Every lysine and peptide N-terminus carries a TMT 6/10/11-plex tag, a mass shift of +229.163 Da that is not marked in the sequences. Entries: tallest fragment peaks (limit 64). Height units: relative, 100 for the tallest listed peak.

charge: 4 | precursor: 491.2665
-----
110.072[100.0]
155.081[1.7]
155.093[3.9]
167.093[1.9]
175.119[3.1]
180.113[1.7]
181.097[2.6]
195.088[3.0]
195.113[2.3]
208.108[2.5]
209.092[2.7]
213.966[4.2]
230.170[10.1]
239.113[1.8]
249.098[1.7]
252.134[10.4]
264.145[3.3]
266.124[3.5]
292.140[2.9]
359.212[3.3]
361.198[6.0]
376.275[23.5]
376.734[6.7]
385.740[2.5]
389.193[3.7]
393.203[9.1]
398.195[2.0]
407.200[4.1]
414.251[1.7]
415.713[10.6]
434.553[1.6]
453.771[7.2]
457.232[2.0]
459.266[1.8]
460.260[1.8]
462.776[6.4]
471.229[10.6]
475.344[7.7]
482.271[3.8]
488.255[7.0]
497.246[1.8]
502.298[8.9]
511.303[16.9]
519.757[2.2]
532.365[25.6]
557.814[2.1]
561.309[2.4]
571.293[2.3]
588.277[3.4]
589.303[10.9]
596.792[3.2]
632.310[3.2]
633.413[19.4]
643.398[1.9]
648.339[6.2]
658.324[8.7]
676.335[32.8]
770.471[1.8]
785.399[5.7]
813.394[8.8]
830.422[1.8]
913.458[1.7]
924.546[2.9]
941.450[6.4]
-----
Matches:
#1 EETSHQPPGHTGVK: 99%
Formula: C79[13C]8H138N22[15N]2O27; Monoisotopic mass: 1961.0372 Da; Mass error: -0.2 ppm; Bonds covered: 13 of 13; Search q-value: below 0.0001; From protein: Histidine rich calcium binding protein (HRC, A0A9L0SB29); Organism: Equus caballus; Precursor neutral mass: 1961.037 Da; Stretches of unproven order: none
What each peak is:
imm. H	110.072
internal-PG	155.081
internal-GH-CO	167.093
internal-GH	195.088
internal-PP	195.113
whole tag	230.170
internal-HT	239.113
internal-PPG	252.134
internal-HQ	266.124
internal-PGH	292.140
b1	359.212
y1	376.275
y5-H2O++	376.734
y5++	385.740
internal-PPGH	389.193
b5-H2O++	398.195
b5++	407.200
y6++	414.251
y7-H2O++	453.771
a2	460.260
y7++	462.776
b6++	471.229
y2	475.344
b2	488.255
y8-H2O++	502.298
y8++	511.303
b7++	519.757
y3	532.365
a3	561.309
b3-H2O	571.293
b9-NH3++	588.277
b3	589.303
b9++	596.792
y4	633.413
a4	648.339
b4-H2O	658.324
b4	676.335
y5	770.471
a5	785.399
b5	813.394
a6	913.458
y7	924.546
b6	941.450

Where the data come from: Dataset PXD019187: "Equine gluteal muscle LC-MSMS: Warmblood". The sample was obtained from Equus caballus. Experimental condition: strain: Warmblood; material: gluteus medius muscle; mixed groups: myofibrillar myopathy and control horses in one TMT10 set; extract: RIPA buffer protein extract, tryptic peptides. Digested with trypsin. MS instrument: Q Exactive HF.